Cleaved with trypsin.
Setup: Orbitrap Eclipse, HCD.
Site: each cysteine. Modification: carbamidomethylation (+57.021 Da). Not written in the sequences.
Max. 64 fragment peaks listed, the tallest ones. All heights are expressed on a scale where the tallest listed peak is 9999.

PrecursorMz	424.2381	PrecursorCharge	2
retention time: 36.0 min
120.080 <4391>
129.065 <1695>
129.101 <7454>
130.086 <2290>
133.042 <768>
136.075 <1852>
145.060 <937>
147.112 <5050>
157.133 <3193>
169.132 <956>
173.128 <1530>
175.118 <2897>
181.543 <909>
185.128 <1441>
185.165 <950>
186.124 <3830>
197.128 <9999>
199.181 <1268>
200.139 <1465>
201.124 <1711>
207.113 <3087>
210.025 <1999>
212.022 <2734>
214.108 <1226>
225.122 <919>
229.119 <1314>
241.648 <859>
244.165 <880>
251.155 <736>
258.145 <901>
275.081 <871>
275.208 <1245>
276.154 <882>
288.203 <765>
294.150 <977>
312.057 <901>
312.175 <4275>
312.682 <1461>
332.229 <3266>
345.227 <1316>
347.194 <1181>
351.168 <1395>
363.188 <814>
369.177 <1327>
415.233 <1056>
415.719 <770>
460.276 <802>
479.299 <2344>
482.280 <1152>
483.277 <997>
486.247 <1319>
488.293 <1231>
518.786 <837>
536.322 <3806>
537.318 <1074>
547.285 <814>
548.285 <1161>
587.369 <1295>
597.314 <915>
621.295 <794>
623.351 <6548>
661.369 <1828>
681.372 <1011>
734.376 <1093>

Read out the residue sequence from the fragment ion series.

Precursor record: m/z 424.2381 | charge 2+ | neutral mass 846.462 Da.

The y series is read from the C-terminus and starts from water plus a proton (19.018):
y1 147.112: +128.094 = K
y2 275.208: +128.096 = K
y3 332.229: +57.021 = G
y4 479.299: +147.070 = F
y5 536.322: +57.023 = G
y6 623.351: +87.029 = S
Delta (MH+ - last y): 224.12 = a stretch of undetermined residues

b series, N-terminal residue first, counted from a proton (1.007):
b 225.122: +224.115 = a stretch of undetermined residues
b 369.177: +144.055 = a gap that fits G + S (order open)

From these steps alone: [224.115 Da]SGFGKK.

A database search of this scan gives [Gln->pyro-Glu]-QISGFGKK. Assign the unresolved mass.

224.115 = [Gln->pyro-Glu]-QI (calculated 224.116)
Its calculated mass is 846.460 Da, and the precursor gives 846.462.

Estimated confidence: 99%
Peak identities: a2 197.128 | y1-H2O 129.101 | y6 623.351 | y1 147.112 | Imm-F 120.080 | y6^2 312.175 | GK internal 186.124 | y5 536.322 | y3 332.229 | b2-H2O 207.113 | y4 479.299 | y1-NH3 130.086 | IS internal 201.124 | IS-CO internal 173.128 | b4-H2O 351.168 | b4 369.177 | y2 275.208 | prec-H2O^2 415.233 | b3-H2O 294.150 | SG internal 145.060 | b2 225.122 | ISG internal 258.145 | prec-NH3^2 415.719